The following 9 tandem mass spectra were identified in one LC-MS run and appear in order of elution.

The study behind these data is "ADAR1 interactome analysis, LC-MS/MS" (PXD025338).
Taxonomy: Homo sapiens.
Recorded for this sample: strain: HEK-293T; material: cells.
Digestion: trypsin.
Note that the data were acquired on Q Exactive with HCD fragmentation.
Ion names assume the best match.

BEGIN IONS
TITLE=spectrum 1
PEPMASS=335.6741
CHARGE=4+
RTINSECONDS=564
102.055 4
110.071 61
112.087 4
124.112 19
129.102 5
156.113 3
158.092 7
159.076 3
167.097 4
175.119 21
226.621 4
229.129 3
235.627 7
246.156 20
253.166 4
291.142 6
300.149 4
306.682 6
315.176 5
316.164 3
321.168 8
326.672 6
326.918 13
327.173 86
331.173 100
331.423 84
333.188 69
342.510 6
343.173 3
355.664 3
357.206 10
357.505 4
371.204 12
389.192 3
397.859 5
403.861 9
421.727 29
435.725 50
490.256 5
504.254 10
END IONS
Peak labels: y1 +R (175.119) | y2 +A (246.156) | y3 +S (333.188) | y3++ (167.097) | y4++ +H (235.627) | y5++ +E (300.149) | y9+++ (357.505) | b5++ (306.682) | b6++ +E (371.204) | b7++ +E (435.725) | b8++ +H (504.254) | b10+++ +SA (389.192) | y1-NH3 (158.092) | y2-NH3 (229.129) | y3-H2O (315.176) | y3-NH3 (316.164) | y4-H2O++ (226.621) | y5-H2O++ (291.142) | y6-H2O++ (355.664) | b2-NH3 (253.166) | precursor-H2O++++ (331.173) | precursor-NH3++++ (331.423) | int. SA (159.076) | int. RGE (343.173) | immonium E (102.055) | immonium H (110.071) | immonium R-NH3 (112.087)
Possible identities:
  LRGEREEHSAR [probable]
Error: -5.9 ppm
Bond coverage: 7 of 10
Measured neutral mass: 1338.667 Da

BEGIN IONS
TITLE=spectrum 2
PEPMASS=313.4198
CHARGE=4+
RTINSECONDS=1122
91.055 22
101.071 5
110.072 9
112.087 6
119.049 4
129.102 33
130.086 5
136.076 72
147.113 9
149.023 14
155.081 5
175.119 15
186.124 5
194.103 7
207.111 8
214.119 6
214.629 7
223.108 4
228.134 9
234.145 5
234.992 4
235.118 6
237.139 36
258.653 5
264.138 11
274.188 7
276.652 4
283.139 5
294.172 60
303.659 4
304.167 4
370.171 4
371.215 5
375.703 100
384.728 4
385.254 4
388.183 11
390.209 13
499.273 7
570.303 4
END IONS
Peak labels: y1 +R (175.119) | y3+++ +GR (130.086) | y4++ +Q (258.653) | y5++ +A (294.172) | y6++ +Y (375.703) | b2 +GK (186.124) | b4 +DS (388.183) | y3-NH3 (371.215) | y4-NH3 (499.273) | b3-H2O (283.139) | b4-H2O (370.171) | immonium Q (101.071) | immonium R-NH3 (112.087) | immonium Y (136.076)
Possible identities:
  GKDSLYAQGRR [secure]
Error: -2.1 ppm
Bond coverage: 7 of 10
Measured neutral mass: 1249.650 Da

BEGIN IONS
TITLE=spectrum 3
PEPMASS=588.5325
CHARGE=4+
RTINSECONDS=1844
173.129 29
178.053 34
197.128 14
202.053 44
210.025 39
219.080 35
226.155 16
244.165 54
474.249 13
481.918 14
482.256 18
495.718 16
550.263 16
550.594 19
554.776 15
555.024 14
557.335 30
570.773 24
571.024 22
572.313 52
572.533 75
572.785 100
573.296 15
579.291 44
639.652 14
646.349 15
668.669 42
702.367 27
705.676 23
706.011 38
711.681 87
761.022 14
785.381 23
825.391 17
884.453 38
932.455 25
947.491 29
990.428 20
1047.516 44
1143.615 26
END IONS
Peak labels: y5 (557.335) | y8 +FEN (947.491) | y8++ (474.249) | y10 +PV (1143.615) | y10++ (572.313) | y12+++ +HY (481.918) | y16+++ (639.652) | y17+++ +S (668.669) | y18+++ +E (711.681) | y19++++ +M(ox) (570.773) | b2 +AM(ox) (219.080) | precursor-CH4SO++++ (572.533) | y12+++ M+1 (482.256) | y19++++ M+1 (571.024) | precursor-CH4SO++++ M+1 (572.785)
Possible identities:
  AM(ox)ESTESRHYPVFENPKQGK [probable]
Error: -0.1 ppm
Bond coverage: 8 of 19
Measured neutral mass: 2350.101 Da

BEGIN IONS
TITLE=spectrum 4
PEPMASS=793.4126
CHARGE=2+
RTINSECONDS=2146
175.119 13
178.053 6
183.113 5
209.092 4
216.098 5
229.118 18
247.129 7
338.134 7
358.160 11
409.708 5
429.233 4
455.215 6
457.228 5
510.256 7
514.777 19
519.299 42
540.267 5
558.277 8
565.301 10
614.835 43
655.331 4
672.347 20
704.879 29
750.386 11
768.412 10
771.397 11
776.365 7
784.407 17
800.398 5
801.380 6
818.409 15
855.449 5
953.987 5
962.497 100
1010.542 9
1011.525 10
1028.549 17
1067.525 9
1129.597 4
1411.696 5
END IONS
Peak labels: y1 +R (175.119) | y4 +STR (519.299) | y7 +PSD (818.409) | y7++ (409.708) | y9 +PI (1028.549) | y9++ (514.777) | y10 +T (1129.597) | y10++ (565.301) | y11++ +V (614.835) | y12++ +D (672.347) | b3 +IED (358.160) | b4 +V (457.228) | b5 +T (558.277) | b6 +P (655.331) | b7 +I (768.412) | b10 +PSD (1067.525) | b13 +STR (1411.696) | y7-H2O (800.398) | y7-NH3 (801.380) | y9-H2O (1010.542) | y9-NH3 (1011.525) | b5-H2O (540.267) | a4 (429.233) | precursor-H2O++ (784.407) | int. PIPSD (510.256)
Possible identities:
  IEDVTPIPSDSTRR [secure]
Error: -0.1 ppm
Bond coverage: 8 of 13
Measured neutral mass: 1584.811 Da

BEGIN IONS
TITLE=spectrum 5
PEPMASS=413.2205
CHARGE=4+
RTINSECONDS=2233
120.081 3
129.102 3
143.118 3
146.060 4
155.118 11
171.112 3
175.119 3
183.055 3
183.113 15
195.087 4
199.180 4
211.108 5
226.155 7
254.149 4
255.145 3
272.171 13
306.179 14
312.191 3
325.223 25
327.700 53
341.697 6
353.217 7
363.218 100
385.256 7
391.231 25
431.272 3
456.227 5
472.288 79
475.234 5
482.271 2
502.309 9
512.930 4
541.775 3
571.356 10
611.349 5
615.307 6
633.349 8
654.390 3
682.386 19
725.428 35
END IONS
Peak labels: y3 +QRK (431.272) | y4 +A (502.309) | y5 +M (633.349) | y9++ (541.775) | y10++ +F (615.307) | y11+++ +H (456.227) | y12+++ +G (475.234) | y13+++ +I (512.930) | y1-H2O (129.102) | a2 (199.180) | immonium F (120.081)
Possible identities:
  IIGHFYASQMAQRK [probable]
Error: +1.3 ppm
Bond coverage: 8 of 13
Measured neutral mass: 1648.853 Da

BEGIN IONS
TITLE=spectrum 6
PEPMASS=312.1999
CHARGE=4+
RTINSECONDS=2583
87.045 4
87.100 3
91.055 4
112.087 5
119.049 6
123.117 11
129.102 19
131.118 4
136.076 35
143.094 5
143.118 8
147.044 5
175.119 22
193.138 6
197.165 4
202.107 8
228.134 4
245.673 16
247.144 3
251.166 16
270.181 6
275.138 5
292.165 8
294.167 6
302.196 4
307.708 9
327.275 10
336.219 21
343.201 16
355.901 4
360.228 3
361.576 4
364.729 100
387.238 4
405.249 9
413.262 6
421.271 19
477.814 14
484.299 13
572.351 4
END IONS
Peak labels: y1 +R (175.119) | y4++ +AVR (251.166) | y5++ +L (307.708) | y6++ +G (336.219) | y7++ +G (364.729) | y8++ +L (421.271) | y9++ +L (477.814) | y10+++ +K (361.576) | b2 +YK (292.165) | b3 +L (405.249) | y3-NH3 (413.262) | y4-NH3 (484.299) | b2-NH3 (275.138) | b3-H2O (387.238) | int. LGG (228.134) | immonium R-NH3 (112.087) | immonium Y (136.076)
Possible identities:
  YKLLGGLAVRR [secure]
Error: -1.0 ppm
Bond coverage: 8 of 10
Measured neutral mass: 1244.770 Da

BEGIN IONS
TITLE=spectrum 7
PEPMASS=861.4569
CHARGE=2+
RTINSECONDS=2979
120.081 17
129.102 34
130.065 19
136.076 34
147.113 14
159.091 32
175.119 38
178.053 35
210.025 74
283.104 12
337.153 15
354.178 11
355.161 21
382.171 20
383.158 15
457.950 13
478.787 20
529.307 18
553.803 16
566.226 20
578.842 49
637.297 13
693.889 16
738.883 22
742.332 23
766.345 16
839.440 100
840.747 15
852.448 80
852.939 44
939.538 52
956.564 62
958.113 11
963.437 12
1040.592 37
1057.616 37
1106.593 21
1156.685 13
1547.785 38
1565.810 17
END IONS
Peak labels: y1 +R (175.119) | y9 (956.564) | y9++ (478.787) | y10 +T (1057.616) | y10++ (529.307) | y11 +V (1156.685) | y11++ (578.842) | y13++ +TE (693.889) | b5 (566.226) | b7 +VT (766.345) | b15 (1547.785) | y9-NH3 (939.538) | y10-NH3 (1040.592) | precursor-H2O++ (852.448) | precursor-NH3++ (852.939) | immonium F (120.081)
Possible identities:
  MGFTEVTPVTGASLRR [probable]
Error: +3.6 ppm
Bond coverage: 5 of 15
Measured neutral mass: 1720.899 Da

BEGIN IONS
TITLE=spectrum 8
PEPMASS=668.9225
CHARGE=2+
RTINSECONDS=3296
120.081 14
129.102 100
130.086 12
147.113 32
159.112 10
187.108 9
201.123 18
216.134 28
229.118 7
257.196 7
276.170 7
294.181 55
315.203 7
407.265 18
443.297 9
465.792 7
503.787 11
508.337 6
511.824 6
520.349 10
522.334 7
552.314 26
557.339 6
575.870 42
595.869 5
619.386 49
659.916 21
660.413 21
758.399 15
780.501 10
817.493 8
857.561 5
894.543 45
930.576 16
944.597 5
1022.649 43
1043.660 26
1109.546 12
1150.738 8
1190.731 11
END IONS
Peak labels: y1 +K (147.113) | y2 +F (294.181) | y3 +L (407.265) | y4 +L (520.349) | y6 +IF (780.501) | y7 +N (894.543) | y8++ +K (511.824) | y9 +K (1150.738) | y9++ (575.870) | y10++ +S (619.386) | b2 +VS (187.108) | b3 +K (315.203) | b4 +K (443.297) | b5 +N (557.339) | b7 +IF (817.493) | b8 +L (930.576) | b8++ (465.792) | b9 +L (1043.660) | b9++ (522.334) | b10 +F (1190.731) | b10++ (595.869) | y1-H2O (129.102) | y1-NH3 (130.086) | y2-H2O (276.170) | a2 (159.112) | precursor-H2O++ (659.916) | precursor-NH3++ (660.413) | int. SK (216.134) | int. KK (257.196) | immonium F (120.081)
Possible identities:
  VSKKNIFLLFK [secure]
Error: +1.9 ppm
Bond coverage: 9 of 10
Measured neutral mass: 1335.830 Da

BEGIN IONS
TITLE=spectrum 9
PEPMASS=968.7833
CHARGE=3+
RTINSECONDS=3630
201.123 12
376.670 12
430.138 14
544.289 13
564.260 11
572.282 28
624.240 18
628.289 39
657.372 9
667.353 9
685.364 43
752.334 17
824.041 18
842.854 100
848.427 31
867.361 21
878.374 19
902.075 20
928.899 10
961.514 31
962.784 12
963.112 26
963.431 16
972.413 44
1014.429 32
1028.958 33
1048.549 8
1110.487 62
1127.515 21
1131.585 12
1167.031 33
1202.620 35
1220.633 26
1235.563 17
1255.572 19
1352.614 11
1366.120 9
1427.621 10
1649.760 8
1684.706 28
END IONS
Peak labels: y5 (624.240) | y6 +K (752.334) | y6++ (376.670) | y7 +D (867.361) | y8 +F (1014.429) | y9 +L (1127.515) | y9++ (564.260) | y11 +GA (1255.572) | y11++ (628.289) | y13 +GD (1427.621) | y15 +PC(cam) (1684.706) | y15++ (842.854) | y16++ +A (878.374) | y17++ +T (928.899) | y18++ +S (972.413) | y19++ +I (1028.958) | y20++ +Y (1110.487) | y21++ +L (1167.031) | y22++ +H (1235.563) | y24++ +SF (1352.614) | y24+++ (902.075) | b2 +TV (201.123) | b5 +SFH (572.282) | b6 +L (685.364) | b7 +Y (848.427) | b8 +I (961.514) | b9 +S (1048.549) | b11 +TA (1220.633) | b15 (1649.760) | b6-H2O (667.353) | b10-H2O (1131.585) | b11-H2O (1202.620) | a5 (544.289) | a6 (657.372) | precursor-H2O+++ (962.784) | precursor-NH3+++ (963.112) | int. PC(cam)GD (430.138)
Possible identities:
  TVSFHLYISTAPC(cam)GDGALFDKSC(cam)SDR [secure]
Error: +2.1 ppm
Bond coverage: 16 of 25
Measured neutral mass: 2903.328 Da